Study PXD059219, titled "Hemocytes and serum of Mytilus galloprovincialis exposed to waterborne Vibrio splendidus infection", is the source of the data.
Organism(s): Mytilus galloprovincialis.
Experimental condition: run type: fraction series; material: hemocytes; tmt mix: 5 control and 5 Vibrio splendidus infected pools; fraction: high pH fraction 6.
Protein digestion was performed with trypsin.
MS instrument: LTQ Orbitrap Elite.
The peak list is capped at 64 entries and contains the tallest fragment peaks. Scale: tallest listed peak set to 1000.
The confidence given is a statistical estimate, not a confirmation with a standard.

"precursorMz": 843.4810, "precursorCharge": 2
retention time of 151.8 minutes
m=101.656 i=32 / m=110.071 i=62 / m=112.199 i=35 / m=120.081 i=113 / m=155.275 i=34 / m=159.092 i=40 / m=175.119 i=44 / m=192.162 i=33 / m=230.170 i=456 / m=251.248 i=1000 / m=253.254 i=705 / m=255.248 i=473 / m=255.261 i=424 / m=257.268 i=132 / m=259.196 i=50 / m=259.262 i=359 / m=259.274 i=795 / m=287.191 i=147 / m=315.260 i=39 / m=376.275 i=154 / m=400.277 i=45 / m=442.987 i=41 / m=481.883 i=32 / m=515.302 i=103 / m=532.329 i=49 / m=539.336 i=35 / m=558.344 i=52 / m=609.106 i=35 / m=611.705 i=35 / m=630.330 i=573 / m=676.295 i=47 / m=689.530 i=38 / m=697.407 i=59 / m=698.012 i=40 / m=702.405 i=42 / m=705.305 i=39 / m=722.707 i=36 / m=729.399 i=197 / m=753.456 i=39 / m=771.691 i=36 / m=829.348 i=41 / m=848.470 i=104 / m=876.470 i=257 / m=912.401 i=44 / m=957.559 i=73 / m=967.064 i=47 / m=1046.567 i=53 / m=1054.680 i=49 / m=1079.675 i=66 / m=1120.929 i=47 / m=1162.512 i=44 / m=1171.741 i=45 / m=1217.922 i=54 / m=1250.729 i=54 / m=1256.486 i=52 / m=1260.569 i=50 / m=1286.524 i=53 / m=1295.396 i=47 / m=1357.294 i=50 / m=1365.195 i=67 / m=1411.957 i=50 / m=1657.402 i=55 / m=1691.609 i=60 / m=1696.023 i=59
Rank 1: (tmt)-GLDDVFLGTYK(tmt) (prob. 0.99)
Elemental formula: C73[13C]8H126N14[15N]2O22
Mass error: +1.9 ppm
Bonds covered: 10 of 10
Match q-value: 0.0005
Order not fixed by the main ion series: none
Interpreted peaks:
* 120.08 = imm F
* 230.17 = whole tag
* 259.20 = a(1)
* 287.19 = b(1)
* 376.28 = y(1)
* 400.28 = b(2)
* 515.30 = b(3)
* 539.34 = y(2)
* 630.33 = b(4)
* 697.41 = y(4)
* 729.40 = b(5)
* 848.47 = a(6)
* 876.47 = b(6)
* 957.56 = y(6)
* 1046.57 = b(8)